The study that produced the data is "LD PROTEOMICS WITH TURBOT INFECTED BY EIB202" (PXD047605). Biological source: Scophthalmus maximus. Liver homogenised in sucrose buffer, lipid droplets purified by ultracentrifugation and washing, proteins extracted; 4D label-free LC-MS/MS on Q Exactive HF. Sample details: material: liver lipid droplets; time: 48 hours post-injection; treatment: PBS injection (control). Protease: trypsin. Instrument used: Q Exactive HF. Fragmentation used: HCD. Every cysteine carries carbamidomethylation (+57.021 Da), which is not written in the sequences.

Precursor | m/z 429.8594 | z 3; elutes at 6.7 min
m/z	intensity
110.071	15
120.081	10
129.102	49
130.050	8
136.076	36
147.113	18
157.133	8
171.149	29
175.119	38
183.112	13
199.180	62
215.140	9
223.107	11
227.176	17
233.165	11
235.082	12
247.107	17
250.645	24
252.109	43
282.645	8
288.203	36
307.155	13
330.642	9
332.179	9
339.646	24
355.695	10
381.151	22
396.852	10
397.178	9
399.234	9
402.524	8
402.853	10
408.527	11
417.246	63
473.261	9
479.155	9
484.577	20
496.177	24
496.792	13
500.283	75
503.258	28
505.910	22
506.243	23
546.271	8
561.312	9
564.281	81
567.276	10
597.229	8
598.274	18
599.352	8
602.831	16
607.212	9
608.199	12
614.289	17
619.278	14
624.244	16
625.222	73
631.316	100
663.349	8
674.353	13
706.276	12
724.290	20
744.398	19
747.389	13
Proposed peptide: NHEN[Deamidated]EVM[Oxidation]ELR
Conf.: near certain, 99%
Lower-ranked matches: none close
Mods: deamidation on N4 and oxidation on M7
Theoretical neutral mass: 1286.5561 Da
Precursor error: +0.2 ppm
Intensity explained: 46%
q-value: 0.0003
Observed mass: 1286.556 Da
Residues whose order the peaks leave open: N1-H2
Ions assigned:
mz,ion
564.281,y4
500.283,y4-64
625.222,b5
417.246,y3
252.109,b2
175.119,y1
288.203,y2
496.177,b4
250.645,y4-64(2+)
381.151,b3
724.290,b6
110.071,imm H
235.082,b2-17
608.199,b5-17
706.276,b6-18
408.527,parent-64(3+)
332.179,y5(2+)
607.212,b5-18
399.234,y3-18
479.155,b4-17
546.271,y4-18
663.349,y5
597.229,a5
599.352,y5-64
282.645,y4(2+)